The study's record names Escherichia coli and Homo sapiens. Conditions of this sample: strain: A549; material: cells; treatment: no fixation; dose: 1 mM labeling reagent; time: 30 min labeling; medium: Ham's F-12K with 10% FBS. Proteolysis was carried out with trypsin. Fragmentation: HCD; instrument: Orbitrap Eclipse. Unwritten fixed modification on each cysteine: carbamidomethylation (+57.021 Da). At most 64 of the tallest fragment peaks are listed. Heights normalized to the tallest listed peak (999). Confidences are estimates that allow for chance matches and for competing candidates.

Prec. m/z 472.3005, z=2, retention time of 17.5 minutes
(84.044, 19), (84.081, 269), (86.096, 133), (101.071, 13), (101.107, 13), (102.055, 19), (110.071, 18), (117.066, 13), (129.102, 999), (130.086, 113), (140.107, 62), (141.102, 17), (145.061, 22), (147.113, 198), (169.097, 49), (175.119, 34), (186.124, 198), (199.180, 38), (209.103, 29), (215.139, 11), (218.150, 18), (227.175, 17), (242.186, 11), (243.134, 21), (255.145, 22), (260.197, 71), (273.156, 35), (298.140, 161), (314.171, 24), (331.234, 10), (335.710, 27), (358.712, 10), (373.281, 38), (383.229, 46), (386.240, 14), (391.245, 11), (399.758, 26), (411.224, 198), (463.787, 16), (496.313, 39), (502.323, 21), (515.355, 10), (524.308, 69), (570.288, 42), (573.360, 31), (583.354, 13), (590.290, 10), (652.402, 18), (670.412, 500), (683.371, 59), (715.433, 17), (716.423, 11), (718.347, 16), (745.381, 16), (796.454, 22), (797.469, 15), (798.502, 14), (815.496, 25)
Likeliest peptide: KGK(prop)NVTLK (prob. 90%)
Mods: propionylation on K3; Calculated mass: 942.5862 Da; Explained intensity: 53%; Bond coverage: 5 of 7; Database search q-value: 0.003; Source protein: Nucleosome assembly protein 1-like 1 (NAP1L1, P55209); Organism: Homo sapiens; Observed mass: 942.586 Da
What each peak is:
ion	m/z
immonium K-NH3	84.08
immonium L/I	86.10
a1	101.11
y1-H2O	129.10
y1-NH3	130.09
y1	147.11
b2-NH3	169.10
b2	186.12
y2-H2O	242.19
y2	260.20
precursor-NH3++	463.79
b5	583.35
y7	815.50